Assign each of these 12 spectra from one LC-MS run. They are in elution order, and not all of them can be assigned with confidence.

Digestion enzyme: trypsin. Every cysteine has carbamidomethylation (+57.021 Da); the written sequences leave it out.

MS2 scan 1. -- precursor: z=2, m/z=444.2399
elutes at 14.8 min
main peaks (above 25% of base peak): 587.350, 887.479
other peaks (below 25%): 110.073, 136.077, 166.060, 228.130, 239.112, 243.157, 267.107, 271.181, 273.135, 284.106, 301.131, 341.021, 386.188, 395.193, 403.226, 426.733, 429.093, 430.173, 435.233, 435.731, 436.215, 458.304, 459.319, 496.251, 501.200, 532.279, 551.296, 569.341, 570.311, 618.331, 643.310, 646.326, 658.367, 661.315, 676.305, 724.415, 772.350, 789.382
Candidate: YHEAVLR
P(correct): 0.95
Precursor mass error: -1.0 ppm
Ion assignments: 110.073: imm. H, 136.077: imm. Y, 271.181: y2-NH3, 273.135: a2, 301.131: b2, 430.173: b3, 435.233: parent-H2O²⁺, 435.731: parent-NH3²⁺, 458.304: y4, 501.200: b4, 569.341: y5-H2O, 587.350: y5, 724.415: y6, 887.479: parent

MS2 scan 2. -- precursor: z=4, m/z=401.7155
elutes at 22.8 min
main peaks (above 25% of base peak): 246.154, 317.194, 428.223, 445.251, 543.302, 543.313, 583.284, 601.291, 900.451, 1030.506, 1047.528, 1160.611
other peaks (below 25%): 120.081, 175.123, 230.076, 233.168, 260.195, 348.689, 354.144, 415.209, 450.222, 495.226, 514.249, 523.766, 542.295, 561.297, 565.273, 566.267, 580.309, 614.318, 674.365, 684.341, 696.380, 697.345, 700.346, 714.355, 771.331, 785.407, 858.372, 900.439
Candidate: TNHPLHQAFLQAAR
P(correct): 0.90
Precursor mass error: -3.1 ppm
Ion assignments: 120.081: imm. F, 246.154: y2, 317.194: y3, 428.223: y4-NH3, 445.251: y4, 450.222: b8²⁺, 523.766: b9²⁺, 580.309: b10²⁺, 700.346: b6

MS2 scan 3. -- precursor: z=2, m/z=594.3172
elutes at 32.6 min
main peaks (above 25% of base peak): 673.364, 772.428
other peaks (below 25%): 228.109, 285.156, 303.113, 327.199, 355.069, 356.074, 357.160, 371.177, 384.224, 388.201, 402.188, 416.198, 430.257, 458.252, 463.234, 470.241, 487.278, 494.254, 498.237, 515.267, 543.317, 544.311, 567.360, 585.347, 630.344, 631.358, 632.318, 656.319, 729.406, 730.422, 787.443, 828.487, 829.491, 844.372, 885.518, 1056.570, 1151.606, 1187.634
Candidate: MGNIVPLNSSR
P(correct): 0.90
Precursor mass error: +5.9 ppm
Ion assignments: 285.156: int GNI, 303.113: b3, 384.224: int GNIV, 388.201: a4, 416.198: b4, 498.237: b5-NH3, 515.267: b5, 673.364: y6, 772.428: y7, 885.518: y8

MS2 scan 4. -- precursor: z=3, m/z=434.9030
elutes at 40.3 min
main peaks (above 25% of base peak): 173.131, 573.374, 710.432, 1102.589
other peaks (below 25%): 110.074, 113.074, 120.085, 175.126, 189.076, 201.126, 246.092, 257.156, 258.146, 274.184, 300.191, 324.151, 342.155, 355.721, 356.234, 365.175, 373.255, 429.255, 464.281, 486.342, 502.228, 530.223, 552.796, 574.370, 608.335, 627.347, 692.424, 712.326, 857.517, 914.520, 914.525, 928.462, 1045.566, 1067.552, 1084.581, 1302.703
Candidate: SLGMGFHSLVVR
P(correct): 0.99
Precursor mass error: -3.3 ppm
Ion assignments: 110.074: imm. H, 173.131: a2, 201.126: b2, 246.092: int GMG, 258.146: b3, 300.191: int SLV, 342.155: int GFH, 355.721: y6²⁺, 356.234: y3-NH3, 373.255: y3, 429.255: y7²⁺, 486.342: y4, 573.374: y5, 608.335: y11²⁺, 692.424: y6-H2O, 710.432: y6, 712.326: b7-H2O, 914.520: y8, 1045.566: y9, 1084.581: y10-H2O, 1102.589: y10, 1302.703: parent

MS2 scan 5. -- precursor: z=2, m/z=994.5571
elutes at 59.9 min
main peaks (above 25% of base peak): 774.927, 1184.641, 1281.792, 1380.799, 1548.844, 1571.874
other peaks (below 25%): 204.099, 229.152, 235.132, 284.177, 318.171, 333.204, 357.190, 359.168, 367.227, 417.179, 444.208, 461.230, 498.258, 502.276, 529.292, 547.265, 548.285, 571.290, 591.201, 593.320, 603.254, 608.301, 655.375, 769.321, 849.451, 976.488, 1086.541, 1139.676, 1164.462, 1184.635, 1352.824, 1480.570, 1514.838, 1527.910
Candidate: AVFVGRPIIWGLAFQGEK
P(correct): 0.90
Precursor mass error: -2.4 ppm
Ion assignments: 357.190: int IWG, 444.208: y4-NH3, 461.230: y4, 608.301: y5, 849.451: y8, 1139.676: b10, 1352.824: a13, 1380.799: b13, 1514.838: y13, 1527.910: b14, 1571.874: y14

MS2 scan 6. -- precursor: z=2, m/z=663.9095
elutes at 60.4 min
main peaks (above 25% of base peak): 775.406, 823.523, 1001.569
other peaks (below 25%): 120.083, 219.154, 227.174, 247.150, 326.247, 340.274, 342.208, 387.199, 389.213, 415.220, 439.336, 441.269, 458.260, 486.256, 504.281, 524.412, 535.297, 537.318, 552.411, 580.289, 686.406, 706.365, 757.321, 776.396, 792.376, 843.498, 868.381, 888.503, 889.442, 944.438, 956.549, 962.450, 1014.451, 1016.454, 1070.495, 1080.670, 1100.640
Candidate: LLVLLPVGYPSR
P(correct): 0.90
Precursor mass error: -2.0 ppm
Ion assignments: 227.174: b2, 326.247: b3, 439.336: b4, 524.412: a5, 552.411: b5, 775.406: y7, 888.503: y8, 1001.569: y9, 1100.640: y10

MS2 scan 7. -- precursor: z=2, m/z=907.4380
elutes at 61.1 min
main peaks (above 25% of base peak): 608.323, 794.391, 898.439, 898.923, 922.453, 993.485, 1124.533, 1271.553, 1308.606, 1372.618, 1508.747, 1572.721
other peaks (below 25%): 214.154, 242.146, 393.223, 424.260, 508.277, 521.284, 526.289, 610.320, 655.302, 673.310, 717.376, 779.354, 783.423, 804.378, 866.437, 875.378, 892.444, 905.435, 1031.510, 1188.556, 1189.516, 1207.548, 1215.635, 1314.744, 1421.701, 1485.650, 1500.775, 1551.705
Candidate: QLSLTM(+15.99)MAQWSQFAR
P(correct): 0.99
Precursor mass error: -2.0 ppm
Ion assignments: 214.154: a2, 242.146: b2, 393.223: y3, 424.260: b4-H2O, 521.284: y4, 526.289: b5-NH3, 608.323: y5, 673.310: b6-NH3, 794.391: y6, 804.378: b7-NH3, 892.444: b8, 898.439: parent-H2O²⁺, 898.923: parent-NH3²⁺, 905.435: y7-NH3, 922.453: y7, 993.485: y8, 1124.533: y9, 1188.556: b10-H2O, 1189.516: b10-NH3, 1271.553: y10, 1308.606: y11-CH4SO, 1372.618: y11, 1421.701: y12-CH4SO, 1551.705: b13-NH3, 1572.721: y13

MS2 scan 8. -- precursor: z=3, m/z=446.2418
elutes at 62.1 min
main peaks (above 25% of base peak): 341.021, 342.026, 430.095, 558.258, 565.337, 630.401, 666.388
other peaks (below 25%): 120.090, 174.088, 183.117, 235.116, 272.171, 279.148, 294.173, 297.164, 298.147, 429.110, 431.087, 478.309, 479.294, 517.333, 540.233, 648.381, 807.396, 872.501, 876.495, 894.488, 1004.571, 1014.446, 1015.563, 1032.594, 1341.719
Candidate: NSIQDITSALFK
P(correct): 0.90
Precursor mass error: +0.1 ppm
Ion assignments: 174.088: a2, 297.164: b3-H2O, 298.147: b3-NH3, 478.309: y4, 558.258: b5, 565.337: y5, 648.381: y6-H2O, 666.388: y6, 876.495: y8-H2O, 894.488: y8

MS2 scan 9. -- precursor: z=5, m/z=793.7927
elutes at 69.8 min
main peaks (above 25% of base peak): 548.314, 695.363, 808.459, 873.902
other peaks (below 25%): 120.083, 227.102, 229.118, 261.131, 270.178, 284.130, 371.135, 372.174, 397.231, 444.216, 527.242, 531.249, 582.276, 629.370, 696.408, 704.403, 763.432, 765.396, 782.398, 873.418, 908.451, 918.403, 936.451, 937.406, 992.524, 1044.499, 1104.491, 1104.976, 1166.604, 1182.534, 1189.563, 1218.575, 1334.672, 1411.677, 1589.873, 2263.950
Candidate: TITHELLPSINDIAAIGPESFYATNDHYFADPYLR
P(correct): 0.60
Could also be: none of these - 0.40
Ion assignments: 120.083: imm. F, 527.242: int PSIND, 548.314: y4, 582.276: y9-H2O²⁺, 695.363: b6, 808.459: b7, 992.524: b9, 1044.499: y8, 1334.672: b12

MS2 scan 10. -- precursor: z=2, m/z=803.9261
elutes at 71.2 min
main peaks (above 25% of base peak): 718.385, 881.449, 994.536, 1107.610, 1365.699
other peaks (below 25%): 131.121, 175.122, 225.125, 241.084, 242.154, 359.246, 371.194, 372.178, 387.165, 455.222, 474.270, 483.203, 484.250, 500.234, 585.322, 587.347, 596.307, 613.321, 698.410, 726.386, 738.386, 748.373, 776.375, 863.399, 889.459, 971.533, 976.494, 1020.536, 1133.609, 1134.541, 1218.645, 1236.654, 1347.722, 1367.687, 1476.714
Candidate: IQEEILYMLDALR
P(correct): 0.99
Precursor mass error: -3.7 ppm
Ion assignments: 175.122: y1, 225.125: b2-NH3, 242.154: b2, 359.246: y3, 371.194: b3, 372.178: int EEI, 474.270: y4, 483.203: b4-NH3, 500.234: b4, 585.322: a5, 587.347: y5, 613.321: b5, 718.385: y6, 738.386: y12-H2O²⁺, 881.449: y7, 889.459: b7, 994.536: y8, 1107.610: y9, 1133.609: b9, 1218.645: y10-H2O, 1236.654: y10, 1347.722: y11-H2O, 1365.699: y11, 1476.714: y12-NH3

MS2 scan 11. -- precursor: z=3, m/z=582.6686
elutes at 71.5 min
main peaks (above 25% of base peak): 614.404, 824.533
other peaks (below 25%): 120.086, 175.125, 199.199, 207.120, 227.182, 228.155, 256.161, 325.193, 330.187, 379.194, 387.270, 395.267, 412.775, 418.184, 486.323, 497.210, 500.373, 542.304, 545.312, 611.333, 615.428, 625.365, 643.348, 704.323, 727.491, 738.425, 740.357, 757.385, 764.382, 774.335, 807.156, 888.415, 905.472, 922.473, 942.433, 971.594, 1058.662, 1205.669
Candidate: LLANEFSFPINIVLR
P(correct): 0.90
Precursor mass error: -2.1 ppm
Ion assignments: 387.270: y3, 412.775: y7²⁺, 614.404: y5, 727.491: y6, 757.385: b7-H2O, 824.533: y7, 922.473: b8, 971.594: y8, 1058.662: y9

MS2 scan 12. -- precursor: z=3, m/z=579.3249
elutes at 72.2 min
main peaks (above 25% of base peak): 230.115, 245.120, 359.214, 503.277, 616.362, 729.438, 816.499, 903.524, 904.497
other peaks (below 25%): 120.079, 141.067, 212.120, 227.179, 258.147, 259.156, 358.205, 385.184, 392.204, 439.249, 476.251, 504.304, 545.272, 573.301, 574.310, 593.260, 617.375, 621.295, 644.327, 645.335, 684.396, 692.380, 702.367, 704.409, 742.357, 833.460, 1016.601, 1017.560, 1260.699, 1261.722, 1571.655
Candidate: GTAVFPFLSSILLDQK
P(correct): 0.99
Precursor mass error: -1.6 ppm
Ion assignments: 120.079: imm. F, 141.067: b2-H2O, 230.115: b3, 258.147: y2-NH3, 476.251: b5, 503.277: y4, 573.301: b6, 616.362: y5, 702.367: b7-H2O, 704.409: y12²⁺, 729.438: y6, 833.460: b8, 903.524: y8, 1016.601: y9, 1260.699: y11